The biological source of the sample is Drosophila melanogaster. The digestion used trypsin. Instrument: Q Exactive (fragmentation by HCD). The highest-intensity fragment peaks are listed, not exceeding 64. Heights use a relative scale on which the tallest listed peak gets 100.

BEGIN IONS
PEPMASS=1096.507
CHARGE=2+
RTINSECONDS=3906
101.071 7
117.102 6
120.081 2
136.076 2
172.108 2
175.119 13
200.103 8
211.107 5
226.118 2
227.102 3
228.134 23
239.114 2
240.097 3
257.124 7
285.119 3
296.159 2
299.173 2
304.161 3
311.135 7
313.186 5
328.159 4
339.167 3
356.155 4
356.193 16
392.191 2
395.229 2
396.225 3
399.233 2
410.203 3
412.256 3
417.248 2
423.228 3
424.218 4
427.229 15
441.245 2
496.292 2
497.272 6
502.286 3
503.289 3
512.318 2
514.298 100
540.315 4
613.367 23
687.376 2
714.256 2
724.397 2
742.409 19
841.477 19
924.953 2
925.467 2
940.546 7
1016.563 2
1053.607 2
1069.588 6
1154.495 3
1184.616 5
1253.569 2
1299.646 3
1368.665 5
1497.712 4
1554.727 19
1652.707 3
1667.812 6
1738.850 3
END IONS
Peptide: VQQALGES[Phospho]DDEVVEVPIER (confidence 98%)
Chemical formula: C89H147N24O38P
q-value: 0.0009
From protein: Exosome complex component 10 homolog (Rrp6, Q9VFF3)
Location: 776-794
Observed mass: 2190.999 Da
Fragment assignments:
- y1, 175.119
- y2, 304.161
- y3, 417.248
- y4, 514.298
- y5, 613.367
- y6, 742.409
- y7, 841.477
- y8, 940.546
- y9, 1069.588
- y10, 1184.616
- y11, 1299.646
- y14, 1652.707
- b2, 228.134
- b3, 356.193
- b4, 427.229
- b5, 540.315
- y3-18, 399.233
- y4-18, 496.292
- y4-17, 497.272
- y6-18, 724.397
- y12-98, 1368.665
- y13-98, 1497.712
- y14-98, 1554.727
- y15-98, 1667.812
- y16-98, 1738.850
- b2-17, 211.107
- b3-17, 339.167
- b4-17, 410.203
- b11-98, 1154.495
- b12-98, 1253.569
- a5, 512.318
- int(QA-28), 172.108
- int(QA), 200.103
- int(QQ), 257.124
- int(QAL), 313.186
- int(QQA), 328.159
- int(QQAL), 441.245
- immonium Q, 101.071